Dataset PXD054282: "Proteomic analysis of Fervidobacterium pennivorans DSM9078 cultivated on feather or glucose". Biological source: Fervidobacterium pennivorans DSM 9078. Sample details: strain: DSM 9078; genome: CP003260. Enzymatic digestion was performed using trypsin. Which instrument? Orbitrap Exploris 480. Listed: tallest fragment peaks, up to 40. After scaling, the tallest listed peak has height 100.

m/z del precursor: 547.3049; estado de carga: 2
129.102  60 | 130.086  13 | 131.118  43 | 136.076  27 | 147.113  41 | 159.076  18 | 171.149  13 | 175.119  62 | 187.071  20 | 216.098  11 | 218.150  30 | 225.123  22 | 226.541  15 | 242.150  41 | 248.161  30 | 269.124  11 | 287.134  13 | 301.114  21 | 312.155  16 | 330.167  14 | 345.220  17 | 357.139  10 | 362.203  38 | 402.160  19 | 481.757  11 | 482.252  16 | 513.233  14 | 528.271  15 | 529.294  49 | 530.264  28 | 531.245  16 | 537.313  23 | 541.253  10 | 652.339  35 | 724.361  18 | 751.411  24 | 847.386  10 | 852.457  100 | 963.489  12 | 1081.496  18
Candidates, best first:
- LQTVDAYRK - 99%
PTMs: none | Formula: C48H80N14O15 | Error: +2.3 ppm | Explained intensity: 42% | Cleavages seen: 5 of 8 | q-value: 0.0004 | Species: Fervidobacterium pennivorans | Observed mass: 1092.595 Da | Order not shown by the fragments: L1-Q2, A6-R8
Peaks accounted for: 147.113 y1+, 537.313 y4+, 652.339 y5+, 751.411 y6+, 852.457 y7+, 242.150 b2+, 129.102 y1-H2O+, 130.086 y1-NH3+, 963.489 y8-NH3+, 481.757 y8-H2O++, 482.252 y8-NH3++, 225.123 b2-NH3+, 136.076 Y immonium